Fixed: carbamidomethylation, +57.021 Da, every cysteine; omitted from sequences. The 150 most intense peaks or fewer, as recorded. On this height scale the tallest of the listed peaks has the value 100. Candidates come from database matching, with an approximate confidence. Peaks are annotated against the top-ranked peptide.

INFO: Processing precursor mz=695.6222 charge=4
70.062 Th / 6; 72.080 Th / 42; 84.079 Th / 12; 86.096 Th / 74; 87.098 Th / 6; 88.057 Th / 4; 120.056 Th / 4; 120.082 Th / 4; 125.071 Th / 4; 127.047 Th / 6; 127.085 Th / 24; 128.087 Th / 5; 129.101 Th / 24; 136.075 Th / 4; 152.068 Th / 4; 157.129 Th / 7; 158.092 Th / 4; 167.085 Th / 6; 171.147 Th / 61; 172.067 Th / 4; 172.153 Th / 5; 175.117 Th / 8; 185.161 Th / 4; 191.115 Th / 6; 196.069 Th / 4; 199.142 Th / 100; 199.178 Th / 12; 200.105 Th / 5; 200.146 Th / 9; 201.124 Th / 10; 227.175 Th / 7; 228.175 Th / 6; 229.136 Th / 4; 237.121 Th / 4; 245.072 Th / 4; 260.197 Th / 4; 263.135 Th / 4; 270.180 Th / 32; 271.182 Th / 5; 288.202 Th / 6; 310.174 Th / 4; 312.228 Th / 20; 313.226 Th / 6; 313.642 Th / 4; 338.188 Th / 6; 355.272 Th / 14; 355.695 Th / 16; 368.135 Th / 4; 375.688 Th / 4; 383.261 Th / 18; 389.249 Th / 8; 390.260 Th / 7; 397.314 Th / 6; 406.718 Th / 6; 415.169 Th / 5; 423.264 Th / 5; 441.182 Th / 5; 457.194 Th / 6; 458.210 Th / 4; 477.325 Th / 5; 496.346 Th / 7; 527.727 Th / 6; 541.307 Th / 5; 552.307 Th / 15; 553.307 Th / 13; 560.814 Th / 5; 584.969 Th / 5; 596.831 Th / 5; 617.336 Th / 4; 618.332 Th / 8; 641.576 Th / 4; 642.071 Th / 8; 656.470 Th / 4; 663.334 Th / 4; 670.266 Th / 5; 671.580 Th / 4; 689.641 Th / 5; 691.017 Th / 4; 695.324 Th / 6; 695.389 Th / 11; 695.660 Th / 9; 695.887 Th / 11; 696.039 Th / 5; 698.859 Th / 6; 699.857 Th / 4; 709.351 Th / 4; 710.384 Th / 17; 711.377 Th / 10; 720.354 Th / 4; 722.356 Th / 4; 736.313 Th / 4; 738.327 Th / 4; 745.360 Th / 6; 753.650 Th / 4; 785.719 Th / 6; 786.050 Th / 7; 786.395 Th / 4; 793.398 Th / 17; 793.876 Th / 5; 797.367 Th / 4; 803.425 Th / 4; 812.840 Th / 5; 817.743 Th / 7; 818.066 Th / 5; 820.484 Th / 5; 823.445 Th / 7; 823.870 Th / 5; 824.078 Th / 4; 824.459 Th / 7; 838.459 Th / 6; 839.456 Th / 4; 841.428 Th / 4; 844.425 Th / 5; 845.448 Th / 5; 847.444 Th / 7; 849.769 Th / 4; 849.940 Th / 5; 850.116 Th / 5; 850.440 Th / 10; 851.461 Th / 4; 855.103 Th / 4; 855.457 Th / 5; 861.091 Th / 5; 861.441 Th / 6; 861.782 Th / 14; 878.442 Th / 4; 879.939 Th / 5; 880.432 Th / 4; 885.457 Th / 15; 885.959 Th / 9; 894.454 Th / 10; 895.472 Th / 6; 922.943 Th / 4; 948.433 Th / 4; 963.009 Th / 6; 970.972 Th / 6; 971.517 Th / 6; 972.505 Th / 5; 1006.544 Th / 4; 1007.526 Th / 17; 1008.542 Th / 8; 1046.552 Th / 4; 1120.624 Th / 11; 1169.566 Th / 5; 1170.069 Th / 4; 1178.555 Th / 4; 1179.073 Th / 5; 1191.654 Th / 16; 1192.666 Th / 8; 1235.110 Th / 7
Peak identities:
mz,ion
72.08,imm. V
84.08,imm. K-NH3
86.10,imm. L/I
87.10,imm. L/I 13C
120.08,imm. F
136.08,imm. Y
158.09,y1-NH3
171.15,a2
175.12,y1
199.14,b2
200.15,b2 13C
227.18,internal IL
288.20,y2
312.23,b3
355.70,y6++
389.25,y3
541.31,b11++
552.31,y4
710.38,y6
785.72,y21+++
786.05,y21+++ 13C
793.40,y13++
841.43,y14-NH3++
849.94,y14++
850.44,y14++ 13C
885.46,y15++
885.96,y15++ 13C
1006.54,y17++
1169.57,y21-NH3++
1170.07,y21-NH3++ 13C
1178.56,y10-H2O
Assignment: VVILGDGNAK(+43.01)AIFNKEEDIGTYTIR
Certainty: less likely
Alternatives: none
Observed mass: 2778.460 Da

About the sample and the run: Organism of origin: Morus alba. Sample details: material: suspension culture cells; extract: total protein, phenol extraction, tryptic digest. The digest was prepared with trypsin. Acquired on 6550 iFunnel Q-TOF LC/MS with CID.